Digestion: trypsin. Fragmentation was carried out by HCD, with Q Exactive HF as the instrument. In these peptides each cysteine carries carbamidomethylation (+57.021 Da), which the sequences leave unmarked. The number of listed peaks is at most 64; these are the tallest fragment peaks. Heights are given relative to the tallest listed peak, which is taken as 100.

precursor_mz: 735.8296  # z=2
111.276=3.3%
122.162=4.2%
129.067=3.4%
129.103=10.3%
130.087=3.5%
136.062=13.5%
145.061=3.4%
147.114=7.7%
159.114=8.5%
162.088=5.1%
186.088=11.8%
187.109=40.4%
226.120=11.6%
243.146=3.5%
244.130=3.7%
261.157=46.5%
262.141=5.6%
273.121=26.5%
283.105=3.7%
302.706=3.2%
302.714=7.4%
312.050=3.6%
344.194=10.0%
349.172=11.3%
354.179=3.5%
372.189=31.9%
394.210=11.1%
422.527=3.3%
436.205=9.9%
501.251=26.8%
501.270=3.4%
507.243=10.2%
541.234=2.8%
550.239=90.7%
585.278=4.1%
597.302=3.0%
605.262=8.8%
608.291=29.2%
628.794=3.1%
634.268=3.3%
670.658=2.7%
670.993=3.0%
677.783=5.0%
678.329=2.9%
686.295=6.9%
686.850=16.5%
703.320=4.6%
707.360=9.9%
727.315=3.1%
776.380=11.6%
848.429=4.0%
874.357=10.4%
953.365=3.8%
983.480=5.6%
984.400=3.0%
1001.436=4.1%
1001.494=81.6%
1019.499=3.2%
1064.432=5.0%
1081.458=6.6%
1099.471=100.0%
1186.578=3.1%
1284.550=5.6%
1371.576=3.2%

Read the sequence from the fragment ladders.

The precursor sits at m/z 735.8296 with charge 2+, so the neutral mass is 1469.645 Da.

y ladder as read from the C-terminus, with water plus a proton (19.018) as the base:
y1 147.114: +128.096 = K
y2 262.141: +115.027 = D
y3 349.172: +87.031 = S
y4 436.205: +87.033 = S
y5 507.243: +71.038 = A
y6 608.291: +101.048 = T
y7 707.360: +99.069 = V
y8 874.357: +166.997 = S(+79.97)
y10 1099.471: +225.114 = a gap that could be P + Q
y12 1284.550: +185.079 = a gap that could be A + N, or G + Q
y13 1371.576: +87.026 = S
Last y ion to MH+: 99.08 = V

From the N-terminus, the b series, with one proton (1.007) as its origin:
b2 187.109: +186.102 = a gap that could be S + V
b3 244.130: +57.021 = G
b4 372.189: +128.059 = Q
b6 597.302: +225.113 = a gap that could be P + Q

Partial sequence: VSGQ[225.113]S(ph)VTASSDK.

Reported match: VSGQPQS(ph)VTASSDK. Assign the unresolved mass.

225.113 = PQ (calculated 225.111)
Its calculated mass is 1469.640 Da, and the precursor gives 1469.645.

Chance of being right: 99%
Peak assignments: 129.103 is y1-H2O | 130.087 is y1-NH3 | 145.061 is internal SG | 147.114 is y1 | 159.114 is a2 | 186.088 is internal GQ | 187.109 is b2 | 226.120 is b3-H2O | 244.130 is b3 | 262.141 is y2 | 273.121 is internal SGQ | 344.194 is a4 | 349.172 is y3 | 354.179 is internal QPQ | 372.189 is b4 | 436.205 is y4 | 501.251 is y10-H3PO4^2 | 507.243 is y5 | 541.234 is y10-H2O^2 | 550.239 is y10^2 | 597.302 is b6 | 605.262 is y11-H2O^2 | 608.291 is y6 | 634.268 is y12-NH3^2 | 677.783 is y13-NH3^2 | 686.295 is y13^2 | 707.360 is y7 | 727.315 is precursor-NH3^2 | 776.380 is y8-H3PO4 | 874.357 is y8 | 984.400 is y9-H2O | 1001.494 is y10-H3PO4 | 1081.458 is y10-H2O | 1099.471 is y10 | 1186.578 is y12-H3PO4 | 1284.550 is y12 | 1371.576 is y13